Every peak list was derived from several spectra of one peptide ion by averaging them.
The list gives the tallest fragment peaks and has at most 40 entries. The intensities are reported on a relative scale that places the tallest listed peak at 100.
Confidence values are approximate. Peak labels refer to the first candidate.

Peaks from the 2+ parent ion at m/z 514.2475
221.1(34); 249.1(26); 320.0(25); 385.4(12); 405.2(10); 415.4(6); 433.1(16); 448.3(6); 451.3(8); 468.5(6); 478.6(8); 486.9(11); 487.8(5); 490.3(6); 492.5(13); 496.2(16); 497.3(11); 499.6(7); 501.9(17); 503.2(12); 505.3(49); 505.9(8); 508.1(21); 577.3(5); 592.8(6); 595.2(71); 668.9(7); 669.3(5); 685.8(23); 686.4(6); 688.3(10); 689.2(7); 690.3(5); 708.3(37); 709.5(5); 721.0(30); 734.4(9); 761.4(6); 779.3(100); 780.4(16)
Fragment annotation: a2 (221.1), b2 (249.1), b3 (320.0), a4 (405.2), b4 (433.1), y4 (451.3), y5-H2O (490.3), parent-H2O²⁺ (505.3), y5 (508.1), y6 (595.2), y7 (708.3), y8-H2O (761.4), y8 (779.3), y8 iso1 (780.4)
Suggested sequence: TFALSGGSC(cam)K
Confidence: high, 99%
Modified residues: carbamidomethylation on C9
Calculated mass: 1026.4804 Da
Intensity explained: 62%
Source protein: Acyl-coenzyme A diphosphatase fit1 (fit1, Q9HGM4)
Stretches of unproven order: T1-F2, G7-K10

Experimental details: The sample was taken from Schizosaccharomyces pombe. Fragmentation | CID. The fragment scans are low resolution (about ±0.5 m/z).